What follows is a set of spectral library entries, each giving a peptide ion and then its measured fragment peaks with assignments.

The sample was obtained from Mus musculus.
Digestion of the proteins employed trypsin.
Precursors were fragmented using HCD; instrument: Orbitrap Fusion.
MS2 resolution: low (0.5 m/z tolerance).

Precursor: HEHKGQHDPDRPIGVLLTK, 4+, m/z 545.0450
120.3, 17
129.2, 65 y1-H2O
130.2, 20
147.2, 30 y1
173.2, 27
175.1, 23
230.2, 12 y2-H2O
246.2, 13
248.2, 29 y2
249.2, 13
266.3, 18
267.2, 25 b2
371.4, 11 y10+++
456.3, 19 y4-H2O
458.3, 15
470.2, 13
485.5, 51 b8++
487.9, 22 y13+++
499.2, 13 y9++
536.0, 28 b14+++
539.6, 26
541.0, 100
568.7, 28
605.1, 64 y11++
606.3, 42
619.6, 35
638.0, 41 y17+++
669.2, 37 b11++
675.0, 26
703.4, 11
719.6, 42
731.1, 15 y13++
742.6, 15
803.5, 11
823.6, 14 y15++ or y8-NH3
852.7, 36 b15++
853.5, 14
868.5, 12
909.2, 51 b16++
910.1, 16
Conf.: 0.99